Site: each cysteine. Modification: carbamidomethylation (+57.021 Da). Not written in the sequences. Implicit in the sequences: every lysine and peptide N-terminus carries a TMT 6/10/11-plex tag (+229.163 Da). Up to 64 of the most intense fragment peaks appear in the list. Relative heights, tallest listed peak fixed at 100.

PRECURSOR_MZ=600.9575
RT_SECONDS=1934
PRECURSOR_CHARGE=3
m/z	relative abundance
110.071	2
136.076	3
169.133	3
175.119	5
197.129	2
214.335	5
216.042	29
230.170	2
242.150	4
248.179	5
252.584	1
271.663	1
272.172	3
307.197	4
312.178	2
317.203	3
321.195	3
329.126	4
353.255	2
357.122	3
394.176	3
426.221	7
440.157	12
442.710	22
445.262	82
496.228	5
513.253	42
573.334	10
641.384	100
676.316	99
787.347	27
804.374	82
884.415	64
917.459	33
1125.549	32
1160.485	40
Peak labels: 175.12: y1+ +R, 312.18: y2+ +H, 426.22: y3+ +N, 513.25: y4+ +S, 676.32: y5+ +Y, 804.37: y6+ +Q, 917.46: y7+ +I, 1160.49: y8+ +Y[Phospho], 317.20: b1+ +S, 445.26: b2+ +Q, 641.38: b4+ +PV, 884.42: b5+ +Y[Phospho], 1125.55: b7+ +IQ, 496.23: y4-NH3+, 787.35: y6-NH3+, 394.18: y6-NH3++, 169.13: int. PV-CO, 197.13: int. PV, 242.15: int. IQ, 329.13: int. Y[Phospho]I-CO, 357.12: int. Y[Phospho]I, 440.16: int. PVY[Phospho], 110.07: imm. H, 136.08: imm. Y, 216.04: imm. Y(ph), 230.17: intact tag
Peptide candidates:
1) SQPVY[Phospho]IQYSNHR 99%
Modified residues: phosphorylation on Y5
Chemical formula: C74[13C]4H119N21[15N]O25P
Calculated mass: 1799.8559 Da
Error: -2.9 ppm
Explained intensity: 92%
Cleavages seen: 10 of 11
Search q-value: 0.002
Taxon: Homo sapiens
Order not shown by the fragments: P3-V4

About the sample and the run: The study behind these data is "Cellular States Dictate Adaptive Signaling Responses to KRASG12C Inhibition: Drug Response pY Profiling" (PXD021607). Organism(s): Homo sapiens. Sample conditions: material: KRAS G12C lung cancer cell lines; genotype: KRAS G12C; extract: phosphotyrosine peptide enrichment (anti-pY-1000 and IMAC). The digestion used trypsin. These spectra were measured on Q Exactive.